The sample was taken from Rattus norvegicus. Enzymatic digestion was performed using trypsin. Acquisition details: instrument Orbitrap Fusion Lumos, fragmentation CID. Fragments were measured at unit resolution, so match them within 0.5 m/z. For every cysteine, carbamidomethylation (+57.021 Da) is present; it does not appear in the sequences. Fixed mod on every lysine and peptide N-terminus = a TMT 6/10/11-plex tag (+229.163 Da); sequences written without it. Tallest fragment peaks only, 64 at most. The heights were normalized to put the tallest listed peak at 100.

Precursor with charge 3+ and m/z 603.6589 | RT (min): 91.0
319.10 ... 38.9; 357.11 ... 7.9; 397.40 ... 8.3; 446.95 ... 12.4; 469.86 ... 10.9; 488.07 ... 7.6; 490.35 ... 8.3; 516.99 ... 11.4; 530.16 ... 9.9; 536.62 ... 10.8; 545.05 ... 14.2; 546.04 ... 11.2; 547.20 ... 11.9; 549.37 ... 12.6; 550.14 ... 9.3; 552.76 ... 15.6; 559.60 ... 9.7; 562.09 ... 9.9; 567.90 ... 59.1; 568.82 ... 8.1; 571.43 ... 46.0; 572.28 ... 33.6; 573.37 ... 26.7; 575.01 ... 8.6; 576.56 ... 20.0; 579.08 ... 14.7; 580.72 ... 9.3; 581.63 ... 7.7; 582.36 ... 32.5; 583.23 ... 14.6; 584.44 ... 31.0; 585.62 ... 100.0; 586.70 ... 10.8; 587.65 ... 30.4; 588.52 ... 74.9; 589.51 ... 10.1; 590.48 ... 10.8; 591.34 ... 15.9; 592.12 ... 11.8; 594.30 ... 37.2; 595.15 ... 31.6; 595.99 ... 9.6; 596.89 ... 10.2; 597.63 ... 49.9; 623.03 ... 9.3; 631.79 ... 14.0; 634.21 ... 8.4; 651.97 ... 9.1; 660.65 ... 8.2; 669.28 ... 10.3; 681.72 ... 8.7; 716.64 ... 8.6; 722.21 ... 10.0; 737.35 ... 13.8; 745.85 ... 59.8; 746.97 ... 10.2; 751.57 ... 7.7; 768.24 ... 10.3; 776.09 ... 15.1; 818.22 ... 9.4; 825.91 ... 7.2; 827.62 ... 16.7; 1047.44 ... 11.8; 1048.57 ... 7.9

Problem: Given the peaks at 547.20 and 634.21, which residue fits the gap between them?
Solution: The distance between the peaks is 87.01, which fits the residue mass of serine (S), 87.03.

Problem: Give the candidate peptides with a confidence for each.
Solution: SRTASLTSAASIDGSR
P(correct): 98%
Other contenders: none close

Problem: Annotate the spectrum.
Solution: 319.10 y(3) | 547.20 y(5) | 552.76 b(9)^2+ | 588.52 b(10)^2+ | 597.63 precursor-18^3+ | 623.03 b(11)-18^2+ | 631.79 b(11)^2+ | 634.21 y(6) | 745.85 b(13)^2+ | 818.22 b(15)^2+